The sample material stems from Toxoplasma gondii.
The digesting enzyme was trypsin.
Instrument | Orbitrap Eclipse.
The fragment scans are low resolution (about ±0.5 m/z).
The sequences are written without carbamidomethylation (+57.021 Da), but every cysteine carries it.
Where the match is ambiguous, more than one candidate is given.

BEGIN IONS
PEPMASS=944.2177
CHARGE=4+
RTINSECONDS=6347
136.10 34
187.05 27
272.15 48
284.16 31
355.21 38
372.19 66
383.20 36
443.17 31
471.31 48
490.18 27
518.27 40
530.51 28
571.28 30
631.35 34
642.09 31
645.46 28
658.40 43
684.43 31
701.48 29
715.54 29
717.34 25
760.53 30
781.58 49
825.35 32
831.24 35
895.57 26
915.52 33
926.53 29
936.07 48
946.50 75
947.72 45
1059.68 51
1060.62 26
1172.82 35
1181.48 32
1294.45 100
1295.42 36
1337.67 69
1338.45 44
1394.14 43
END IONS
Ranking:
- DAQGVPDAAYISPQSEEILEEACQLLSVDDAALKK 0.90
Modifications: only the fixed ones
Theoretical neutral mass: 3772.8353 Da
Share of listed intensity explained: 37%
Cleavages seen: 13 of 34
Protein match: Myosin-B/C (O00936)
Residues: 381-415
Precursor neutral mass: 3772.842 Da
Residues whose order the peaks leave open: D1-A2, Q3-G4, P6-A9, I11-Q14, S15-L19, E20-Q24, S27-V28, A31-K35
Assigned peaks: imm Y (136.10), b2 (187.05), b4 (372.19), b5 (471.31), y5 (530.51), y6 (645.46), y7 (760.53), b9 (825.35), y16^2+ (895.57), y9 (946.50), y10 (1059.68), y10 isotope (1060.62), y11 (1172.82), y21^2+ (1181.48), y25^2+ (1394.14)